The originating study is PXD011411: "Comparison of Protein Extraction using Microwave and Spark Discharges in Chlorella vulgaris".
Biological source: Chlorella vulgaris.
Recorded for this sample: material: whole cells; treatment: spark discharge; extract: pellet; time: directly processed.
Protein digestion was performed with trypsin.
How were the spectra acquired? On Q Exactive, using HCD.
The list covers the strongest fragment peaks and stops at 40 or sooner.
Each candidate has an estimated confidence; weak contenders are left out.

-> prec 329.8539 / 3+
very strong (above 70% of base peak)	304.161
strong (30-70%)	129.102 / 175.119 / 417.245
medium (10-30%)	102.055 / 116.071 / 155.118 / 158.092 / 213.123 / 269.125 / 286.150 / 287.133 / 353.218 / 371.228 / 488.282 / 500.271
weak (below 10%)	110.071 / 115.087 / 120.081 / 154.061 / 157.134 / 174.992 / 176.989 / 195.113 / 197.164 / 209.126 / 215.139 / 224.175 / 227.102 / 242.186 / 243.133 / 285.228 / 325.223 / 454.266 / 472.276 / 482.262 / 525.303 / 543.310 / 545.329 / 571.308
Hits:
* KIEEALER, probability 99%
Modified residues: none
Monoisotopic mass: 986.5397 Da
Precursor mass error: +0.2 ppm
Species: Chlorella vulgaris
Identified fragments: imm(E) 102.055 | y1-NH3 158.092 | y1 175.119 | y3++ 209.126 | int. IE-CO 215.139 | b2-H2O 224.175 | b2 242.186 | int. IE 243.133 | y2-H2O 286.150 | y2-NH3 287.133 | y2 304.161 | b3-H2O 353.218 | b3 371.228 | y3 417.245 | a4 472.276 | b4-H2O 482.262 | y4 488.282 | b4 500.271 | a5 543.310 | b5 571.308